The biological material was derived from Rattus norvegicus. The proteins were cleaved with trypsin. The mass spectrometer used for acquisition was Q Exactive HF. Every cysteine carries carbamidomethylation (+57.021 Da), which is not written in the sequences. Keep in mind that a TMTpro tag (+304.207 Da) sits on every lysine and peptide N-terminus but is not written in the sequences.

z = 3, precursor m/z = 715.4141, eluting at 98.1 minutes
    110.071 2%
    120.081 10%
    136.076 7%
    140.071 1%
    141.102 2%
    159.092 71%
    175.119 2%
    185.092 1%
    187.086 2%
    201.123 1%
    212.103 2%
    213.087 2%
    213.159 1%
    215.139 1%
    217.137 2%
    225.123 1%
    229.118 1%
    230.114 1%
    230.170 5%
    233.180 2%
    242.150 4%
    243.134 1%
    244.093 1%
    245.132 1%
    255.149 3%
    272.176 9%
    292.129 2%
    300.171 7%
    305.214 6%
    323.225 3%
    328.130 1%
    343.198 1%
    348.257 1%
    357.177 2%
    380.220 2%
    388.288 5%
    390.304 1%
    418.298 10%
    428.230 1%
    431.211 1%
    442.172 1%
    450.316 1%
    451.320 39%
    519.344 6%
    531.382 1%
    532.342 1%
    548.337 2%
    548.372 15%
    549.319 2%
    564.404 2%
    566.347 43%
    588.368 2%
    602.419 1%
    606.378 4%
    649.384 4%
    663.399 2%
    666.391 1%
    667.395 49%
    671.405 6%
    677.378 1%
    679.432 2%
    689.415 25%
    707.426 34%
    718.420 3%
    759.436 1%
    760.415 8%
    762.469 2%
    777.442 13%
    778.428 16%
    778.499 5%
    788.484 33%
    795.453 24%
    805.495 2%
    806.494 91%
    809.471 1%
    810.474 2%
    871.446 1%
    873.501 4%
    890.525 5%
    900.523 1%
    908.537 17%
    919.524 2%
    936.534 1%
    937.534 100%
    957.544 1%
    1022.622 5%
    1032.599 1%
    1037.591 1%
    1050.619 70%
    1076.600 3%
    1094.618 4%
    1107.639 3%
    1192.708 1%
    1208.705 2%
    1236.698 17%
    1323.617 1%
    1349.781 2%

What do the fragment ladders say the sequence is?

With m/z 715.4141 and charge 3+, the precursor has a neutral mass of 2143.220 Da.

y ladder, read from the C-terminal end, beginning with water plus a proton (19.018):
y1 451.320: +432.302 = K(+304.21)
y2 566.347: +115.027 = a gap consistent with D
y3 667.395: +101.048 = T
y4 795.453: +128.058 = Q
y5 908.537: +113.084 = L/I
y6 1094.618: +186.081 = W
Whole peptide (MH+) minus the last y ion: 1049.61 = a stretch of undetermined residues

b ions, from the N-terminus, starting at a proton (1.007):
b1 418.298: +417.291 = L/I with the terminal +304.21
b2 519.344: +101.046 = T
b3 606.378: +87.034 = S
b4 707.426: +101.048 = T
b5 806.494: +99.068 = V
b6 937.534: +131.040 = M
b7 1050.619: +113.085 = L/I
b8 1236.698: +186.079 = W
b9 1349.781: +113.083 = L/I

These steps get as far as LTSTVMLWLQT{115.027}K, leaving the gaps open. I and L are not distinguished.

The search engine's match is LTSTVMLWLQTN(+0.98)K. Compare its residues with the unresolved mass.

115.027 Da is N(+0.98), whose residues add up to 115.027.
The whole peptide comes to 2143.221 Da, against 2143.220 measured.

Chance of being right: 0.99
Interpreted peaks: y_1 451.320, y_2 566.347, y_3 667.395, y_4 795.453, y_5 908.537, y_6 1094.618, b_1 418.298, b_2 519.344, b_3 606.378, b_4 707.426, b_5 806.494, b_6 937.534, b_7 1050.619, b_8 1236.698, b_9 1349.781, y_2-H2O 548.337, y_2-NH3 549.319, y_3-H2O 649.384, y_4-H2O 777.442, y_4-NH3 778.428, y_5-H2O 890.525, y_6-H2O 1076.600, b_3-H2O 588.368, b_4-H2O 689.415, b_5-H2O 788.484, b_6-H2O 919.524, b_7-H2O 1032.599, a_1 390.304, a_4 679.432, a_5 778.499, a_7 1022.622, a_8 1208.705, int(TV) 201.123, int(QT-H2O) 212.103, int(ML-CO) 217.137, int(QT) 230.114, int(LQ) 242.150, int(ML) 245.132, int(LW-CO) 272.176, int(LW) 300.171, int(LQT) 343.198, int(WLQ) 428.230, int(MLW) 431.211, immonium W 159.092, cleaved tag 305.214